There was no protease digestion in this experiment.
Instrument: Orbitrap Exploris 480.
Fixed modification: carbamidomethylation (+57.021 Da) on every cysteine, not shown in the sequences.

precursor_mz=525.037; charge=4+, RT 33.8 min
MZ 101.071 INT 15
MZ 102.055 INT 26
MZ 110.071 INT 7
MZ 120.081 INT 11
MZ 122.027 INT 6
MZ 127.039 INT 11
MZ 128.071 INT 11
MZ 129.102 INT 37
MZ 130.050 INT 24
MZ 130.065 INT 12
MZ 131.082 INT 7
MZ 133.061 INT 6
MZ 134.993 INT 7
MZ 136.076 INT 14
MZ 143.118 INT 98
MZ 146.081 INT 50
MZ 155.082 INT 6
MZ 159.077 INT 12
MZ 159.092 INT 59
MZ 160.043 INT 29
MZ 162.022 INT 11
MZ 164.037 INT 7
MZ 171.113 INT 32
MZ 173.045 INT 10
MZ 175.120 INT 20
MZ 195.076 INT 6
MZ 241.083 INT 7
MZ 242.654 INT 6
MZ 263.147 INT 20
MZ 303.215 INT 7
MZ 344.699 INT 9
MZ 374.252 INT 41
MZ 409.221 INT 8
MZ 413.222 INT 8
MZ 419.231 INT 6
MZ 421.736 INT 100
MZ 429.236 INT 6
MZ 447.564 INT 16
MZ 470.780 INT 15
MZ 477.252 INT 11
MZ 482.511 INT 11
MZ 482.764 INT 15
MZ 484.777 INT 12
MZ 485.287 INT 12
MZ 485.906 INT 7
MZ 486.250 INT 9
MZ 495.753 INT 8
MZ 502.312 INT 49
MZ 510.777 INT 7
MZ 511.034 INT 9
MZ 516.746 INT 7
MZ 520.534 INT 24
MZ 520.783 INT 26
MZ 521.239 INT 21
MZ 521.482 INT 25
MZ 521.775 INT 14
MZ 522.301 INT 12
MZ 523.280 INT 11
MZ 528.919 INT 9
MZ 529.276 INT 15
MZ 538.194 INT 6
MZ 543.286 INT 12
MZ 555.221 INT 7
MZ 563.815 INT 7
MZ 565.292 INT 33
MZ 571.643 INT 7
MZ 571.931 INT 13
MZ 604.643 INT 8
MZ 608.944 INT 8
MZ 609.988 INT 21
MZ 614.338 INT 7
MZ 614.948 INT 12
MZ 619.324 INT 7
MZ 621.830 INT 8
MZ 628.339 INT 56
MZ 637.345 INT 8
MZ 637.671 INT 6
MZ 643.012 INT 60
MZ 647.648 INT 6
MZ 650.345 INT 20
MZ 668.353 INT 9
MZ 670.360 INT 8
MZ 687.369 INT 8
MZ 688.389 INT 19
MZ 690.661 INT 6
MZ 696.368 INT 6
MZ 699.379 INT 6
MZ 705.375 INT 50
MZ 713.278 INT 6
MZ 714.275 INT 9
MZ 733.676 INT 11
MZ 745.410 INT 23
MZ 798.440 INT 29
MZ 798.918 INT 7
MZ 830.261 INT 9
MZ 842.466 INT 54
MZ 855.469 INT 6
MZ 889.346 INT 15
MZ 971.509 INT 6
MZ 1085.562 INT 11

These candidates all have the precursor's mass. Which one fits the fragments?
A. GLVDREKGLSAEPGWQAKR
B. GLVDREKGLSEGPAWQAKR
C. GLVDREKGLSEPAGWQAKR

A. b and y ions with a match: 26 for A, 19 for B and 20 for C.

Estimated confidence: 0.99
Labelled peaks: 421.74 y7++; 143.12 a2; 643.01 y17+++; 159.09 imm(W); 628.34 b12++; 842.47 y7; 705.38 b14++; 502.31 y4; 374.25 y3; 565.29 y10++; 171.11 b2; 798.44 b7; 102.06 imm(E); 520.78 parent-NH3++++; 520.53 parent-H2O++++; 745.41 y6; 609.99 y16+++; 650.35 y12++; 175.12 y1; 688.39 y5; 482.76 y17++++ M+1; 529.28 int. DREK; 101.07 imm(Q); 521.78 y9++; 485.29 y4-NH3; 484.78 b9++; 159.08 int. SA; 482.51 y17++++; 477.25 y8-H2O++; 344.70 y5++; 668.35 b13-NH3++; 413.22 y7-NH3++; 670.36 b6; 621.83 y11++; 131.08 int. SA-CO; 563.82 b11++; 510.78 y18++++; 571.64 y15+++; 303.22 y2; 155.08 int. PG; 696.37 b14-H2O++; 419.23 b12+++; 971.51 y8; 855.47 b8